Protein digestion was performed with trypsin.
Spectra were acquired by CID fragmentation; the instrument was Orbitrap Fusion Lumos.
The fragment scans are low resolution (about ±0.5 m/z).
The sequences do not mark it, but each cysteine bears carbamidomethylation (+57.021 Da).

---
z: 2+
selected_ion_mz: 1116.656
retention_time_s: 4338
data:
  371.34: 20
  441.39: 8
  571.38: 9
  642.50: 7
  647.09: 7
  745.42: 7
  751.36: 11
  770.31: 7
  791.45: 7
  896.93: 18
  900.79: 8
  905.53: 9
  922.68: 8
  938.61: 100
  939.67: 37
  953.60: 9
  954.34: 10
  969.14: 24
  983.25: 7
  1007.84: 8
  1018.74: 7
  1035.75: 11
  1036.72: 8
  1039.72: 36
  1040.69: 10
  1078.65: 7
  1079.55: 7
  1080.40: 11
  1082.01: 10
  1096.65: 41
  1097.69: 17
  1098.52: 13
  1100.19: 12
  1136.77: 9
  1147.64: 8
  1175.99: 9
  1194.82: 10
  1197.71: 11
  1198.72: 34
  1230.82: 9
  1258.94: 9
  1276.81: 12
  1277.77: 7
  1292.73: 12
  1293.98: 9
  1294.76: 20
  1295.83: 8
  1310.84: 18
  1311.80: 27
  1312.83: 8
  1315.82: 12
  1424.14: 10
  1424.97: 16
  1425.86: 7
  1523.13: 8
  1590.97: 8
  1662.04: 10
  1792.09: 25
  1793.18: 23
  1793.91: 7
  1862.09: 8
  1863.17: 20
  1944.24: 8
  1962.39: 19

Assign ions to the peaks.
y3 +VPR = 371.34, y5 +TV = 571.38, y6 +A = 642.50, y10 = 938.61, y11 +T = 1039.72, y12 +G = 1096.65, y13 +T = 1197.71, y14 +L = 1310.84, y16 +VI = 1523.13, y19 +PGD = 1792.09, b4 = 441.39, b9 = 922.68, b10 +L = 1035.75, b11 +T = 1136.77, b13 +GT = 1294.76, b17 = 1590.97, b18 +A = 1662.04, b20 +TV = 1862.09, y12-18 = 1078.65, y14-18 = 1292.73, y14-18^2 = 647.09, b8-18 = 791.45, b10-17 = 1018.74, b13-18 = 1276.81, b21-17 = 1944.24, y10+i = 939.67, b10+i = 1036.72, y11+i = 1040.69, y12+i = 1097.69, b13-18+i = 1277.77, b13+i = 1295.83, y19+i = 1793.18

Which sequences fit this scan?
LTLLPGDVILTGTPAGAATVVPR
Assignment confidence: confident
Other contenders: none in contention

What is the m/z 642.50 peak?
m/z 642.50 is assigned as y6, that is, the last 6 residues (ATVVPR), charge 1+.

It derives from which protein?
2-hydroxyhepta-2,4-diene-1,7-dioate isomerase (H641_02419, U1GI36), residues 244 to 266.